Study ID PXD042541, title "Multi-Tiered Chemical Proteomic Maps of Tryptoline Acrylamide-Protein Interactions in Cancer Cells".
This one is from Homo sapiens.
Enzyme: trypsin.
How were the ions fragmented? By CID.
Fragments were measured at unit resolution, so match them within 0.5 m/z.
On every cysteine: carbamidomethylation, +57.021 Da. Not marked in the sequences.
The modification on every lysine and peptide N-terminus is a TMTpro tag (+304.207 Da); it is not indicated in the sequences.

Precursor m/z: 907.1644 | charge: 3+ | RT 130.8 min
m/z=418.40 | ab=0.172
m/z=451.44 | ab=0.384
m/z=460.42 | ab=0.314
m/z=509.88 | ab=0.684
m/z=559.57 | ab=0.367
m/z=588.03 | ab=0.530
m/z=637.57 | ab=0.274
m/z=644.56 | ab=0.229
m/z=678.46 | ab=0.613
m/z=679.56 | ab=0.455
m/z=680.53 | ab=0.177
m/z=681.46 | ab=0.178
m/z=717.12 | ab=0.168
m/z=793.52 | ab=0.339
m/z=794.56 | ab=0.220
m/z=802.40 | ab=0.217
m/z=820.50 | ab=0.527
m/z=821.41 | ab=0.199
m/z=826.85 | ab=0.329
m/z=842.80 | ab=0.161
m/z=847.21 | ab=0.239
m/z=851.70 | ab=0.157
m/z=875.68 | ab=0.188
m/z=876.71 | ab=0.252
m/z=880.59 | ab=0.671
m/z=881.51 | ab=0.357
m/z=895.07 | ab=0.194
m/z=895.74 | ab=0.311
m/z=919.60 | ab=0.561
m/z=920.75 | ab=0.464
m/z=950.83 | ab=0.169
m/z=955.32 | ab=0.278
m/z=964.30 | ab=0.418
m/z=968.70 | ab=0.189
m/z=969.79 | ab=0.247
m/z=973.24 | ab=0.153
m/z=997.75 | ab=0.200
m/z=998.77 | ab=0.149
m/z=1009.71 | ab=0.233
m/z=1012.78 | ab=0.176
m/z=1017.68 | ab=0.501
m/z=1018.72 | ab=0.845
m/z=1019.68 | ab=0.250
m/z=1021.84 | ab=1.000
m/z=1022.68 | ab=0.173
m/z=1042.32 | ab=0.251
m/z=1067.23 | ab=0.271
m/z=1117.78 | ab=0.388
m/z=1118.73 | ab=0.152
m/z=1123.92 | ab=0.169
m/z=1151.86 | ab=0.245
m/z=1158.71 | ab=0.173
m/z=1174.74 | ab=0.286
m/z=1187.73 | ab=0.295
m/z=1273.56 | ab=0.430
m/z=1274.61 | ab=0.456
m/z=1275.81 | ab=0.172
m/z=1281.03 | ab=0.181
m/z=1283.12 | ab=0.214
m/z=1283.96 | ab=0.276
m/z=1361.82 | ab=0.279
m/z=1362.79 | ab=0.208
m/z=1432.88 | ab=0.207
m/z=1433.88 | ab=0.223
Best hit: ITEGDVVVGIASSGLHSN(+0.98)GFSLVR [confident, 98%]
Calculated monoisotopic mass: 2718.4513 Da | Cleavages seen: 16 of 23 | Protein match: Trifunctional purine biosynthetic protein adenosine-3 (GART, P22102) | Observed mass: 2718.471 Da | Residues the ladder does not order: T2-D5, G14-L15, G19-F20, S21-V23
What each peak is:
m/z=418.40 | ab=0.172 | ion=b1
m/z=451.44 | ab=0.384 | ion=none
m/z=460.42 | ab=0.314 | ion=none
m/z=509.88 | ab=0.684 | ion=none
m/z=559.57 | ab=0.367 | ion=none
m/z=588.03 | ab=0.530 | ion=none
m/z=637.57 | ab=0.274 | ion=none
m/z=644.56 | ab=0.229 | ion=none
m/z=678.46 | ab=0.613 | ion=y6
m/z=679.56 | ab=0.455 | ion=none
m/z=680.53 | ab=0.177 | ion=none
m/z=681.46 | ab=0.178 | ion=y13++
m/z=717.12 | ab=0.168 | ion=y14++
m/z=793.52 | ab=0.339 | ion=y7
m/z=794.56 | ab=0.220 | ion=y7 M+1
m/z=802.40 | ab=0.217 | ion=none
m/z=820.50 | ab=0.527 | ion=b5
m/z=821.41 | ab=0.199 | ion=b5 M+1
m/z=826.85 | ab=0.329 | ion=none
m/z=842.80 | ab=0.161 | ion=none
m/z=847.21 | ab=0.239 | ion=none
m/z=851.70 | ab=0.157 | ion=y17++
m/z=875.68 | ab=0.188 | ion=none
m/z=876.71 | ab=0.252 | ion=none
m/z=880.59 | ab=0.671 | ion=y8
m/z=881.51 | ab=0.357 | ion=y8 M+1
m/z=895.07 | ab=0.194 | ion=none
m/z=895.74 | ab=0.311 | ion=none
m/z=919.60 | ab=0.561 | ion=b6
m/z=920.75 | ab=0.464 | ion=none
m/z=950.83 | ab=0.169 | ion=y19++
m/z=955.32 | ab=0.278 | ion=b17-H2O++
m/z=964.30 | ab=0.418 | ion=b17++
m/z=968.70 | ab=0.189 | ion=none
m/z=969.79 | ab=0.247 | ion=none
m/z=973.24 | ab=0.153 | ion=none
m/z=997.75 | ab=0.200 | ion=none
m/z=998.77 | ab=0.149 | ion=none
m/z=1009.71 | ab=0.233 | ion=none
m/z=1012.78 | ab=0.176 | ion=b18-H2O++
m/z=1017.68 | ab=0.501 | ion=y9
m/z=1018.72 | ab=0.845 | ion=b7
m/z=1019.68 | ab=0.250 | ion=b7 M+1
m/z=1021.84 | ab=1.000 | ion=b18++
m/z=1022.68 | ab=0.173 | ion=none
m/z=1042.32 | ab=0.251 | ion=none
m/z=1067.23 | ab=0.271 | ion=none
m/z=1117.78 | ab=0.388 | ion=b8
m/z=1118.73 | ab=0.152 | ion=b8 M+1
m/z=1123.92 | ab=0.169 | ion=b20++
m/z=1151.86 | ab=0.245 | ion=y23++
m/z=1158.71 | ab=0.173 | ion=none
m/z=1174.74 | ab=0.286 | ion=b9
m/z=1187.73 | ab=0.295 | ion=y11
m/z=1273.56 | ab=0.430 | ion=b23++
m/z=1274.61 | ab=0.456 | ion=y12
m/z=1275.81 | ab=0.172 | ion=none
m/z=1281.03 | ab=0.181 | ion=none
m/z=1283.12 | ab=0.214 | ion=none
m/z=1283.96 | ab=0.276 | ion=none
m/z=1361.82 | ab=0.279 | ion=y13
m/z=1362.79 | ab=0.208 | ion=y13 M+1
m/z=1432.88 | ab=0.207 | ion=y14
m/z=1433.88 | ab=0.223 | ion=y14 M+1